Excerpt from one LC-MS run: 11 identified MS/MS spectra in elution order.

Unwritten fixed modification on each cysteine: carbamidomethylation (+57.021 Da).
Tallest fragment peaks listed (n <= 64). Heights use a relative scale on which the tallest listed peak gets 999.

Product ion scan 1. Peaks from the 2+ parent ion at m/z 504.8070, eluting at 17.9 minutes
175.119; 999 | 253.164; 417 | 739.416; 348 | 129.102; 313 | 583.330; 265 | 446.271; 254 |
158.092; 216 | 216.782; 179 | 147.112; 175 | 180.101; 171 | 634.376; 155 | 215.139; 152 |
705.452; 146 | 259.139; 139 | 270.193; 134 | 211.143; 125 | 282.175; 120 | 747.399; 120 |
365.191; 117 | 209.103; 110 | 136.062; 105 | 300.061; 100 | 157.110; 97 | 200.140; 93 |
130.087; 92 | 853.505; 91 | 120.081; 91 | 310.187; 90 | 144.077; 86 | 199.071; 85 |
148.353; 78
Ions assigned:
mz,ion
175.119,y1 +R
446.271,y4 +AVT
583.330,y5 +H
739.416,y7 +GV
270.193,b2 +LR
282.175,b5++ +GVH
634.376,b6 +A
158.092,y1-NH3
259.139,y2-NH3
253.164,b2-NH3
310.187,b3-NH3
209.103,internal HA
365.191,internal GVHA
Call: LRGVHAVTR
Match probability: 0.99
Other contenders: -
Modifications: none | Calculated monoisotopic mass: 1007.5988 Da | Share of listed intensity explained: 59% | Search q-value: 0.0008 | Protein: DNA-directed RNA polymerase subunit beta' (rpoC, B4EYU8)

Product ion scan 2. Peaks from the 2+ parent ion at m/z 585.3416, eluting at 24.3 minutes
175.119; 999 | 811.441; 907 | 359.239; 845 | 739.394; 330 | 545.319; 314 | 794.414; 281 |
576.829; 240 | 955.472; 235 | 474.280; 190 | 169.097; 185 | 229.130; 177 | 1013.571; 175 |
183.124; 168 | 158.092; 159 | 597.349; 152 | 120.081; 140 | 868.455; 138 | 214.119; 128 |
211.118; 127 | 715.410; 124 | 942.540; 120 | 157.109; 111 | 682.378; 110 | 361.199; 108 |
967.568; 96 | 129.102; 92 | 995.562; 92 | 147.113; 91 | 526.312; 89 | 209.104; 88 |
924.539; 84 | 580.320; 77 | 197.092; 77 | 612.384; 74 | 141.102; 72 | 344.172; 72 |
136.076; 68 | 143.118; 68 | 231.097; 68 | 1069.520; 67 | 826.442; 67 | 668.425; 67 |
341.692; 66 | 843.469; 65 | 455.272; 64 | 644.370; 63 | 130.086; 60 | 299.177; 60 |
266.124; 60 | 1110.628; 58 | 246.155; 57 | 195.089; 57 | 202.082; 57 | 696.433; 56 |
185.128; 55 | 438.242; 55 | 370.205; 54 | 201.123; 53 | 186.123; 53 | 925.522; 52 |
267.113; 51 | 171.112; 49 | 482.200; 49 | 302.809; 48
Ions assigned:
mz,ion
175.119,y1 +R
246.155,y2 +A
359.239,y3 +I
644.370,y6 +AVD
715.410,y7 +A
843.469,y8 +Q
942.540,y9 +V
1013.571,y10 +A
455.272,b4
526.312,b5 +A
597.349,b6 +A
299.177,b6++
811.441,b8 +VD
995.562,b10 +IA
157.109,y1-H2O
158.092,y1-NH3
229.130,y2-NH3
826.442,y8-NH3
211.118,b2-NH3
438.242,b4-NH3
580.320,b6-NH3
794.414,b8-NH3
967.568,a10
576.829,precursor-NH3++
143.118,internal AV-CO
171.112,internal AV
185.128,internal IA
370.205,internal AVQA
Call: RAVQAAVDIAR
Match probability: 0.99
Other contenders: -
Modifications: none | Calculated monoisotopic mass: 1168.6677 Da | Share of listed intensity explained: 60% | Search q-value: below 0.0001 | Protein: Metalloprotease PmbA (tldE, B4EX41)
Probable co-eluting peptide: VNSEGHALWR, charge 2, m/z 584.80; its peaks: b2 214.119, y2 361.199, y3 474.280, y4 545.319, y5 682.378, y6 739.394, y8 955.472, y9 1069.520

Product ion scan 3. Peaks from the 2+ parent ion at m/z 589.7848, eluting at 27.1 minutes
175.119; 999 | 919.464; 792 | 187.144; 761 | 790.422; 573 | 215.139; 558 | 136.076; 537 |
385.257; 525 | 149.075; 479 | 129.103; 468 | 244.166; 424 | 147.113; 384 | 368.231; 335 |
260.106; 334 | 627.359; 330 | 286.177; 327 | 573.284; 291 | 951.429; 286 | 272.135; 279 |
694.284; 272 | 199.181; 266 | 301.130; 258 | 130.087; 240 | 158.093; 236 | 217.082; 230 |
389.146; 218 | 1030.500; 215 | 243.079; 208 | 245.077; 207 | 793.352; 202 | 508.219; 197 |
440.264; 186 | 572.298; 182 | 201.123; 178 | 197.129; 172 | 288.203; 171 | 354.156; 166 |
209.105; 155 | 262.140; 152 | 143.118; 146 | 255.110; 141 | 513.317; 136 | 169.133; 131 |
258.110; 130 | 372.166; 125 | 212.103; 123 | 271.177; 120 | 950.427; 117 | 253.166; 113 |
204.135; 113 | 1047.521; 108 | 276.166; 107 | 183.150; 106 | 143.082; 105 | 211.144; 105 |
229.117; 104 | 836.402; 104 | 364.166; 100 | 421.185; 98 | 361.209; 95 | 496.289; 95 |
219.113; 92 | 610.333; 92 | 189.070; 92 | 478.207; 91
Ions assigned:
mz,ion
175.119,y1 +R
288.203,y2 +L
385.257,y3 +P
513.317,y4 +Q
627.359,y5 +N
790.422,y6 +Y
919.464,y7 +E
1047.521,y8 +Q
260.106,b2 +MQ
389.146,b3 +E
158.093,y1-NH3
271.177,y2-NH3
368.231,y3-NH3
496.289,y4-NH3
610.333,y5-NH3
1030.500,y8-NH3
243.079,b2-NH3
136.076,imm Y
Call: MQEYNQPLR
Match probability: 0.99
Other contenders: -
Modifications: none | Calculated monoisotopic mass: 1177.5550 Da | Share of listed intensity explained: 38% | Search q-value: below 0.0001 | Protein: Urease accessory protein UreG (ureG, Q06206)

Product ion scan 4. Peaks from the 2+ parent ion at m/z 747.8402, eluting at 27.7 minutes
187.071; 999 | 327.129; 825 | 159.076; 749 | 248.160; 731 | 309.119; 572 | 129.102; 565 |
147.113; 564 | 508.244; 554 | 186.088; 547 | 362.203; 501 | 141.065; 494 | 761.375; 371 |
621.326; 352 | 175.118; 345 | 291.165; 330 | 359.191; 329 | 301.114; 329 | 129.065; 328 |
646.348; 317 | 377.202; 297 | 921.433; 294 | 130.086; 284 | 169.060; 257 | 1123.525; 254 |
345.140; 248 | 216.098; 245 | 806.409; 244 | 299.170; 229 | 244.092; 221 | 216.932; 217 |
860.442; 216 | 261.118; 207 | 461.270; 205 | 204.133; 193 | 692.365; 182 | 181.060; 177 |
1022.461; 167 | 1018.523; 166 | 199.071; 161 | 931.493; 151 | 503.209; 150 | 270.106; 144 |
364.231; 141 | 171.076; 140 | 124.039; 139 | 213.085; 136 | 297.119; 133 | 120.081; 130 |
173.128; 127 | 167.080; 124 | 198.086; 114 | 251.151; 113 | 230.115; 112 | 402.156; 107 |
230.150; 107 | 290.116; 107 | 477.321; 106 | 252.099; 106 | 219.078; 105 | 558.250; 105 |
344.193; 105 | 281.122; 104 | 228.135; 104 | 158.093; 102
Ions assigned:
mz,ion
147.113,y1 +K
248.160,y2 +T
377.202,y3 +E
508.244,y4 +M
621.326,y5 +L
692.365,y6 +A
806.409,y7 +N
921.433,y8 +D
1123.525,y10 +TT
187.071,b2 +GE
244.092,b3 +G
129.102,y1-H2O
130.086,y1-NH3
230.150,y2-H2O
359.191,y3-H2O
169.060,b2-H2O
159.076,a2
216.098,a3
299.170,internal NAL
301.114,internal DNA
Call: GEGQTTDNALMETK
Match probability: 0.99
Other contenders: -
Modifications: none | Calculated monoisotopic mass: 1493.6668 Da | Share of listed intensity explained: 45% | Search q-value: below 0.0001
Probable co-eluting peptide: ESQMSAVDGQVASGK, charge 2, m/z 747.35; its peaks: y2 204.133, y3 291.165, b3 345.140, y4 362.203, y5 461.270, y7 646.348, y8 761.375, y9 860.442

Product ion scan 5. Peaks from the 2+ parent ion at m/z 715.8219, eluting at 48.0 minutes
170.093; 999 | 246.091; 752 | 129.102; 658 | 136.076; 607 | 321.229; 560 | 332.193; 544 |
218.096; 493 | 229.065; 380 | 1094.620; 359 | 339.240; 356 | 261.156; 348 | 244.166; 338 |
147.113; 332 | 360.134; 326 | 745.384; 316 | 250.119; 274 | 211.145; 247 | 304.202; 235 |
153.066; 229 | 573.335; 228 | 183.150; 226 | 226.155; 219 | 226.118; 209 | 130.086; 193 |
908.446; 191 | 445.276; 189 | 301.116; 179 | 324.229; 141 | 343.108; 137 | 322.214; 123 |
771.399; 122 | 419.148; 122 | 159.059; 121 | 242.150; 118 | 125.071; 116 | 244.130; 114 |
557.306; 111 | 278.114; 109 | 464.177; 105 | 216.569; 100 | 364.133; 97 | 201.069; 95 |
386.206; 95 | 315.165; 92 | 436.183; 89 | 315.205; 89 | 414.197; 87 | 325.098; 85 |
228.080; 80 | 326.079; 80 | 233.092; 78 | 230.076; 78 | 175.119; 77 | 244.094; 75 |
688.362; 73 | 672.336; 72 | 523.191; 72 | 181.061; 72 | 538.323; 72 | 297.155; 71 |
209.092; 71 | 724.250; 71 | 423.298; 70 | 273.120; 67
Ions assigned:
mz,ion
147.113,y1 +K
261.156,y2 +N
332.193,y3 +A
445.276,y4 +I
573.335,y6 +GA
688.362,y7 +D
745.384,y8 +G
908.446,y9 +Y
246.091,b2 +NM
360.134,b3 +N
129.102,y1-H2O
130.086,y1-NH3
244.130,y2-NH3
315.165,y3-NH3
228.080,b2-H2O
229.065,b2-NH3
343.108,b3-NH3
218.096,a2
230.076,internal GDG
242.150,internal GAI
244.094,internal DGA
250.119,internal NY-CO
278.114,internal NY
301.116,internal GDGA
136.076,imm Y
Call: NMNYYGDGAIANK
Match probability: 0.99
Other contenders: -
Modifications: none | Calculated monoisotopic mass: 1429.6296 Da | Share of listed intensity explained: 51% | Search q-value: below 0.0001

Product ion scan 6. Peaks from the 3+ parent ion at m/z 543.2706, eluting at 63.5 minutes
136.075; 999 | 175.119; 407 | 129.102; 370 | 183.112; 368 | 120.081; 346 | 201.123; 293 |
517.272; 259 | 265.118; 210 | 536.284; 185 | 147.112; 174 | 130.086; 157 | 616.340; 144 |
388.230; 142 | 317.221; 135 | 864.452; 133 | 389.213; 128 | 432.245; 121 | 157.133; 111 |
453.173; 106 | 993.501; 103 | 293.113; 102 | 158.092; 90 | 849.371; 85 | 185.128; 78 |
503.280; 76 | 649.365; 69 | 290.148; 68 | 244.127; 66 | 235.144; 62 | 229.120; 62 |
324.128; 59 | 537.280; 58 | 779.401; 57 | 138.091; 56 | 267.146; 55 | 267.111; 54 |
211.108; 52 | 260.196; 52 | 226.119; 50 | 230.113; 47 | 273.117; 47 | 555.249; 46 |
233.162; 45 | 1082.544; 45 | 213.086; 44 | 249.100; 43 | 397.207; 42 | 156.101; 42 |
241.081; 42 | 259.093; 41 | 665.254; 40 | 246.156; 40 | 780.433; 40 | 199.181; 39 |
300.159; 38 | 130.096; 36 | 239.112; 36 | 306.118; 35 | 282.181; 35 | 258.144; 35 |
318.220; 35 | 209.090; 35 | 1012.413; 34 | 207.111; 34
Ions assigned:
mz,ion
175.119,y1 +R
290.148,y2 +D
389.213,y3 +V
536.284,y4 +F
649.365,y5 +L
864.452,y8 +SGA
993.501,y9 +E
293.113,b2 +YE
158.092,y1-NH3
273.117,y2-NH3
265.118,a2
157.133,internal AL-CO
185.128,internal AL
201.123,internal EV-CO
211.108,internal EV-H2O
229.120,internal EV
244.127,internal DK
258.144,internal KE
120.081,imm F
136.075,imm Y
Call: YEVDKESGALFVDR
Match probability: 0.99
Other contenders: -
Modifications: none | Calculated monoisotopic mass: 1626.7890 Da | Share of listed intensity explained: 50% | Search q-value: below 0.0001 | Protein: Inorganic pyrophosphatase (ppa, B4F297)
Probable co-eluting peptide: GEHEPDLAYVEAAAR, charge 3, m/z 543.26; its peaks: y2 246.156, b3 324.128, y4 388.230, b4 453.173, y5 517.272, y6 616.340, b6 665.254, y7 779.401, b8 849.371

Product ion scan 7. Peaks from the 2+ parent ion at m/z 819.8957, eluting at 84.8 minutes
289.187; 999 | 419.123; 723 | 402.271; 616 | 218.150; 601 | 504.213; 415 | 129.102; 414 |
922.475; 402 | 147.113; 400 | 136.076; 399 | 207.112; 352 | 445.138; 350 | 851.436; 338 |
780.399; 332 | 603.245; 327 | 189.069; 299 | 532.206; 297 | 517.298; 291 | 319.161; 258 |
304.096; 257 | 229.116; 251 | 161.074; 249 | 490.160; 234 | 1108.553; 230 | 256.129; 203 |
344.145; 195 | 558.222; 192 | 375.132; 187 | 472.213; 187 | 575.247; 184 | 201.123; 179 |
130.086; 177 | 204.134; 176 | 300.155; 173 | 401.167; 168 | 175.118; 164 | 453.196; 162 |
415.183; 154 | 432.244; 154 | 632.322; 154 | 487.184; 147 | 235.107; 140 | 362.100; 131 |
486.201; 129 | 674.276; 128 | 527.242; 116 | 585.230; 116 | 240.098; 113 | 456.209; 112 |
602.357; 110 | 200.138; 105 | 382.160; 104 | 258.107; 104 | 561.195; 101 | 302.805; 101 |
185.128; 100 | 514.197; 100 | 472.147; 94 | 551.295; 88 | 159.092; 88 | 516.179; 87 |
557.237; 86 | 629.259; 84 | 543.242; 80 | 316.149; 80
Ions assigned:
mz,ion
175.118,y1 +R
551.295,y5
780.399,y8 +GAT
851.436,y9 +A
922.475,y10 +A
1108.553,y11 +W
256.129,b3-H2O
136.076,imm Y
159.092,imm W
Call: SSVEQWAAGATGYGVR
Match probability: 0.90
Other contenders: -
Modifications: none | Calculated monoisotopic mass: 1637.7798 Da | Share of listed intensity explained: 15% | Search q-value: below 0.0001 | Protein: Peptidase B (pepB, B4EZU1)

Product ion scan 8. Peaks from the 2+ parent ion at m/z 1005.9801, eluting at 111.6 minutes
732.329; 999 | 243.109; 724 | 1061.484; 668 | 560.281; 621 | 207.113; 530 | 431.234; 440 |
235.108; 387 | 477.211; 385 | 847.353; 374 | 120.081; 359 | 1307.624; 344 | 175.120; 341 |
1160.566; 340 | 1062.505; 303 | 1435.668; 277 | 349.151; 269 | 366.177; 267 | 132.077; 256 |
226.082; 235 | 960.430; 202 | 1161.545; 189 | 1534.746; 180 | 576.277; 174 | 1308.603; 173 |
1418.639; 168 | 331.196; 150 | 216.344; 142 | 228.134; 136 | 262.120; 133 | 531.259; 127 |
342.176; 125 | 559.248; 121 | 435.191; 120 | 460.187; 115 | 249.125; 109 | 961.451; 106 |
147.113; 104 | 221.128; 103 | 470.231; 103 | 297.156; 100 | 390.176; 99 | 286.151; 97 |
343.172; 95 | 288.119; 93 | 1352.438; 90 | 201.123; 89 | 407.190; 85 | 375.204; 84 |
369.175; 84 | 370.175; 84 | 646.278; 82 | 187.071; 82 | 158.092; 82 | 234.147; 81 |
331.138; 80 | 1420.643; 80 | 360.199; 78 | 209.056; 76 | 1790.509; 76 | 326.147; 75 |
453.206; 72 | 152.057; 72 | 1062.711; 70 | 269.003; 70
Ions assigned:
mz,ion
175.120,y1 +R
360.199,y3 +GQ
431.234,y4 +A
560.281,y5 +E
732.329,y7 +GD
847.353,y8 +D
960.430,y9 +I
1061.484,y10 +T
1160.566,y11 +V
1307.624,y12 +F
1435.668,y13 +Q
1534.746,y14 +V
235.108,b2 +SF
349.151,b3 +N
477.211,b4 +Q
576.277,b5 +V
158.092,y1-NH3
286.151,y2-NH3
343.172,y3-NH3
1418.639,y13-NH3
331.138,b3-H2O
460.187,b4-NH3
559.248,b5-NH3
207.113,a2
201.123,internal VT
228.134,internal QV
243.109,internal NQ
262.120,internal FN
342.176,internal NQV
375.204,internal VQF
390.176,internal FNQ
120.081,imm F
Call: SFNQVQFVTIDGDEAGQR
Match probability: 0.99
Other contenders: -
Modifications: none | Calculated monoisotopic mass: 2009.9443 Da | Share of listed intensity explained: 70% | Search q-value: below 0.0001 | Protein: Pseudouridine synthase (rluC, B4ETC1)

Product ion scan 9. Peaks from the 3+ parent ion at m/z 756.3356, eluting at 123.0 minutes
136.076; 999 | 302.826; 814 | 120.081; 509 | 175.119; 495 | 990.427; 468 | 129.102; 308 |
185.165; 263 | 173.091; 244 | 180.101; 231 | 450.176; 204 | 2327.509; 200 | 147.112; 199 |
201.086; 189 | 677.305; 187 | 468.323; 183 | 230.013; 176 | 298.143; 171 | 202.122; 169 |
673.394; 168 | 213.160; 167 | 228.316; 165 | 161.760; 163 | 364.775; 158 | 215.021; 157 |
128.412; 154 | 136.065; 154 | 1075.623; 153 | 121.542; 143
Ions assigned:
mz,ion
175.119,y1 +R
450.176,y3 +CD
677.305,y5 +NL
990.427,y8 +PSE
201.086,b2 +AE
173.091,a2
120.081,imm F
136.076,imm Y
Call: AETGYGFSLYSTPSENLCDR
Match probability: 0.90
Other contenders: -
Modifications: only the fixed ones | Calculated monoisotopic mass: 2265.9848 Da | Share of listed intensity explained: 43% | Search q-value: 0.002 | Protein: Anaerobic ribonucleoside-triphosphate reductase (nrdD, B4F2L8)

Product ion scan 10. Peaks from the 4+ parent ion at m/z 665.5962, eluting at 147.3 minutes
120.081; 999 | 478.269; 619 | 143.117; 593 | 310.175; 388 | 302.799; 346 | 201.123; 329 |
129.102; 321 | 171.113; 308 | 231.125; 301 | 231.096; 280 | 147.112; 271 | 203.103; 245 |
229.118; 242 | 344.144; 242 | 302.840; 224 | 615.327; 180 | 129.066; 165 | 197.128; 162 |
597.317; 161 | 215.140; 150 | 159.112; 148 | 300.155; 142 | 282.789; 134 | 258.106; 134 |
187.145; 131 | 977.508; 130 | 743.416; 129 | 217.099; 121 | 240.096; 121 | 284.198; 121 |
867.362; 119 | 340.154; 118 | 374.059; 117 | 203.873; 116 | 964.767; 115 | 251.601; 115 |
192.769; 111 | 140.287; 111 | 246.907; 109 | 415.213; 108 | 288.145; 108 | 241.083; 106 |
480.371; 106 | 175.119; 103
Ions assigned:
mz,ion
147.112,y1 +K
310.175,y2 +Y
478.269,y4 +PA
615.327,y5 +H
743.416,y6 +K
171.113,b2 +GL
284.198,b3 +L
129.102,y1-H2O
231.125,y4-NH3++
143.117,a2
187.145,internal LT-CO
197.128,internal LT-H2O
201.123,internal LD-CO
203.103,internal TE-CO
215.140,internal LT
229.118,internal LD
231.096,internal TE
240.096,internal EQ-H2O
258.106,internal EQ
344.144,internal LDD
120.081,imm F
Call: GLLTEEQLDDIFSVENLKHPAYK
Match probability: 0.90
Other contenders: -
Modifications: none | Calculated monoisotopic mass: 2658.3541 Da | Share of listed intensity explained: 67% | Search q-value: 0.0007 | Protein: Aspartate ammonia-lyase (aspA, B4EXE5)

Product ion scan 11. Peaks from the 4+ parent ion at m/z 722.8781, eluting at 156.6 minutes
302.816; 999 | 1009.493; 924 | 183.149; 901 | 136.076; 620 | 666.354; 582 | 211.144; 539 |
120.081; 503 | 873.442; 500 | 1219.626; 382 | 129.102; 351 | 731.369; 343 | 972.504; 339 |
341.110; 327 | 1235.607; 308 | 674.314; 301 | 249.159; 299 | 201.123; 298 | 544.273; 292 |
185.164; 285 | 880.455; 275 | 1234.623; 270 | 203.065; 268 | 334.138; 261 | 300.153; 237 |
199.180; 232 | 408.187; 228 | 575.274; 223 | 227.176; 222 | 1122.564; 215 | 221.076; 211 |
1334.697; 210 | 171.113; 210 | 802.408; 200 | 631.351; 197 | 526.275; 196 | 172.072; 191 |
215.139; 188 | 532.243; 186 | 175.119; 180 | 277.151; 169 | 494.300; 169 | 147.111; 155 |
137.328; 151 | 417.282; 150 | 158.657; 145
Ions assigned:
mz,ion
147.111,y1 +K
494.300,y4 +SFI
631.351,y5 +H
1234.623,y10
731.369,b7
802.408,b8 +A
873.442,b9 +A
972.504,b10 +V
129.102,y1-H2O
120.081,imm F
Call: KAPDFTAAAVLGNGEIVNDFNLHSFIK
Match probability: 0.90
Other contenders: -
Modifications: none | Calculated monoisotopic mass: 2887.4868 Da | Share of listed intensity explained: 21% | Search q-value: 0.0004 | Protein: Thioredoxin peroxidase (ahpC, B4EU10)

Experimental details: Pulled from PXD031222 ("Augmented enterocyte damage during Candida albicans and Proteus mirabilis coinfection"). The study covers Candida albicans and Proteus mirabilis HI4320. Recorded for this sample: strain: HI4320; medium: KBM cell culture medium; treatment: none (unconditioned medium); time: 5 h. The digestion used trypsin. The measurements were made on Q Exactive HF.